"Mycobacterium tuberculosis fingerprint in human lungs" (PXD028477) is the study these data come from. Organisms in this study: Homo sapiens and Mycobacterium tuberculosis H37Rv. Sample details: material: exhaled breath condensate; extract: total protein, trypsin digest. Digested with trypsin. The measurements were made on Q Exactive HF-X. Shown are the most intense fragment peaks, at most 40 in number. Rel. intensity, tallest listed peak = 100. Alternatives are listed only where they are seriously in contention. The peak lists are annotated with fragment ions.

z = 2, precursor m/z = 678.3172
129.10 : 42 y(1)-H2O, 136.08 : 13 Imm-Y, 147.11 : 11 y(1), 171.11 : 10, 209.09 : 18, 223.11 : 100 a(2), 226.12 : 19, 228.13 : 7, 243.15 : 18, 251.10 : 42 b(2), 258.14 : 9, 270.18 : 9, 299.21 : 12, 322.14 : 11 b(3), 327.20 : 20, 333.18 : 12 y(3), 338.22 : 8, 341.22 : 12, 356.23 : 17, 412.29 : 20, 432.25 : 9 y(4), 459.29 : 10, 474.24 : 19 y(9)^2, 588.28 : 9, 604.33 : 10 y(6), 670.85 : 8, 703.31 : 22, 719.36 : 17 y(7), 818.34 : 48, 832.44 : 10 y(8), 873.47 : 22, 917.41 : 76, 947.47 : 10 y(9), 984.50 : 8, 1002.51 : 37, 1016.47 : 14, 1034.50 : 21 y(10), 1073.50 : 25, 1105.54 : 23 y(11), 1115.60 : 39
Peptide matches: {"SYASDIDTAVADK": 0.99}
Modified residues: none
Elemental formula: C57H90N14O24
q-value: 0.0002
From protein: Serine/threonine-protein kinase PknE (pknE, P9WI77)
Protein positions: 418-430
Organism: Mycobacterium tuberculosis
Measured neutral mass: 1354.620 Da
Stretches of unproven order: S1-Y2, T8-A9, A11-D12